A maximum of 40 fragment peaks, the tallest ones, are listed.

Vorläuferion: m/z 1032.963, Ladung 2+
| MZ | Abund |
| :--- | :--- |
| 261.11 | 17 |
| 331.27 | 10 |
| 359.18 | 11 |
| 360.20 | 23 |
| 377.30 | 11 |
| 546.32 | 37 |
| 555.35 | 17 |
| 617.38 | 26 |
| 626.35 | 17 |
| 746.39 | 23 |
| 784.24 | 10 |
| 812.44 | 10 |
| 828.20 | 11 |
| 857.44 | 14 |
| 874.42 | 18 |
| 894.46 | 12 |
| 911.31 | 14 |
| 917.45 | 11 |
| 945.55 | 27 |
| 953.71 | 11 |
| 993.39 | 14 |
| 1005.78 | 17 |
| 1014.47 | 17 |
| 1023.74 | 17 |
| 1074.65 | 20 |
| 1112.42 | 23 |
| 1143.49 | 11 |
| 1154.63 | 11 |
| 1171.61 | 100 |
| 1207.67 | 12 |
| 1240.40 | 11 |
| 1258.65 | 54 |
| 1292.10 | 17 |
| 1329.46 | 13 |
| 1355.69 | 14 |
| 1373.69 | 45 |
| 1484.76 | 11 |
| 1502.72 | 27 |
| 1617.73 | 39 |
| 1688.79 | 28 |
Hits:
#1 AASFADEDSPEAQEAWVNK - secure
Modified residues: none | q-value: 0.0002 | Precursor neutral mass: 2063.911 Da
Assignments: 261.11 y2, 359.18 b4-H2O, 360.20 y3, 377.30 b4, 546.32 y4, 617.38 y5, 746.39 y6, 857.44 y7-NH3, 874.42 y7, 894.46 b9, 945.55 y8, 1074.65 y9, 1154.63 y10-NH3, 1171.61 y10, 1258.65 y11, 1355.69 y12-H2O, 1373.69 y12, 1484.76 y13-H2O, 1502.72 y13, 1617.73 y14, 1688.79 y15

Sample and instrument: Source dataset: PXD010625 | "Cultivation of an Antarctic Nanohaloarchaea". Sample details: run type: fraction series; organism: Candidatus Nanohaloarchaeum antarcticus with Halorubrum lacusprofundi (enrichment co-culture); material: cells (whole cell protein extract); extract: SDS-PAGE gel slice, in-gel trypsin digest; fraction: gel slice below 52 kDa. Proteins were cut into peptides with trypsin. The experiment used Orbitrap Fusion Lumos as its mass spectrometer. Low-resolution MS/MS; allow 0.5 m/z on fragment masses.